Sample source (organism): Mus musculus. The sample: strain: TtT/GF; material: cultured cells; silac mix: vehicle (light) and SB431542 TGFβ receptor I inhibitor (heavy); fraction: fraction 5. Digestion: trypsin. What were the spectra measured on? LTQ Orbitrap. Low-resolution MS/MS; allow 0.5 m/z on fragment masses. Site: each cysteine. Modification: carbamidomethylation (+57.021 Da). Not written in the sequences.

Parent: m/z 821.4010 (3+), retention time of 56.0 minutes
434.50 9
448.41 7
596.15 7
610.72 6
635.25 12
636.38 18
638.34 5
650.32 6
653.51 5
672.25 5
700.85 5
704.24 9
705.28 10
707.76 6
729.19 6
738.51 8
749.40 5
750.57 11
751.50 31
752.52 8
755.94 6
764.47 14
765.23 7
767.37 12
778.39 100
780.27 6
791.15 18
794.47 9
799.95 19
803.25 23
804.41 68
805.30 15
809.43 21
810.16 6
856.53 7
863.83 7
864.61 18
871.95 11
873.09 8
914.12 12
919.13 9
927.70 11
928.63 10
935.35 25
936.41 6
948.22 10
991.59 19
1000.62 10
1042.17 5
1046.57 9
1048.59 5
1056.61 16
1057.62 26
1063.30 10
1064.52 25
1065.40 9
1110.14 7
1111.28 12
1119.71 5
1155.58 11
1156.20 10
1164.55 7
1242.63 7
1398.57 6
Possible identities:
- YSVLQQHAEADGVEALDSTSHAK(+6) (prob. 99%)
Theoretical neutral mass: 2461.1817 Da
Error: -0.2 ppm
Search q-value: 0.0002
Source protein: Sortilin (Sort1, Q6PHU5)
Location: 790-812
Organism: Mus musculus
Explained peaks: 448.41 [y4], 636.38 [y6], 650.32 [b12^2], 704.24 [y14^2], 705.28 [y20^3], 738.51 [y21^3], 751.50 [y7], 752.52 [y7+i], 764.47 [b14^2], 767.37 [y22^3], 791.15 [b15-H2O^2], 799.95 [b15^2], 864.61 [y8], 914.12 [b17^2], 927.70 [b8 or y18-H2O^2], 935.35 [y9], 936.41 [y9+i], 991.59 [y19-H2O^2], 1000.62 [y19^2], 1046.57 [y10-H2O], 1056.61 [b9], 1064.52 [y10], 1065.40 [y10+i], 1111.28 [b21-H2O^2], 1155.58 [b22^2], 1242.63 [b11], 1398.57 [b13]